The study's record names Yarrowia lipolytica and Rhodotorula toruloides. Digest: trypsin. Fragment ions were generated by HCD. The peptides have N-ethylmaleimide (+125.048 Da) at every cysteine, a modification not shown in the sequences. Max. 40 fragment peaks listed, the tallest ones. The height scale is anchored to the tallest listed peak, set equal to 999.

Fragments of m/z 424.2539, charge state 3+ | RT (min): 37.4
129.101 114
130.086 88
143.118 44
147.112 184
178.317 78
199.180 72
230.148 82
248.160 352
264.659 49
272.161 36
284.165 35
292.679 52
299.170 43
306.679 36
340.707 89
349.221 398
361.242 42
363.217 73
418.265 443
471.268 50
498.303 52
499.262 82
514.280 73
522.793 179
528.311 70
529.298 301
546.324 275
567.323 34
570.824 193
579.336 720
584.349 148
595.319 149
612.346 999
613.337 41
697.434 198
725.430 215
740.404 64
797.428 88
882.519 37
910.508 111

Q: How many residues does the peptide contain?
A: Residues: 11.

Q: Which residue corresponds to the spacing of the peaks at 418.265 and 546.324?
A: Subtraction gives 128.059, which matches the residue mass of glutamine (Q) (128.059).

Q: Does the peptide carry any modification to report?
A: No reportable modification.

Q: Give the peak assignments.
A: y1-H2O 129.10; y1-NH3 130.09; y1 147.11; a2 199.18; y2-H2O 230.15; y2 248.16; y5-H2O++ 264.66; GIT internal 272.16; IQG internal 299.17; b5++ 306.68; y3 361.24; b6++ 363.22; y4 418.27; b4 498.30; LRDN internal 499.26; y9-NH3++ 514.28; y9++ 522.79; y5-H2O 528.31; y5-NH3 529.30; y5 546.32; y10-NH3++ 570.82; y10++ 579.34; a5 584.35; b5-NH3 595.32; b5 612.35; a6 697.43; b6 725.43; a8 882.52; b8 910.51

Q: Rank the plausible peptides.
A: ILRDNIQGITK
Assignment confidence: 99%

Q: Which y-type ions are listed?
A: y1, y2, y3, y4, y5, y9 and y10.

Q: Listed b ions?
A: b4, b5, b6 and b8.

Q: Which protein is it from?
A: Histone H4 (B0I71DRAFT_130101, A0A1H6PNI1, Yarrowia lipolytica), residues 22 to 32; it is shared, with other genes numbering 12.

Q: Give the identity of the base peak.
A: At m/z 612.346: b5, corresponding to the first 5 residues (ILRDN), charge 1+.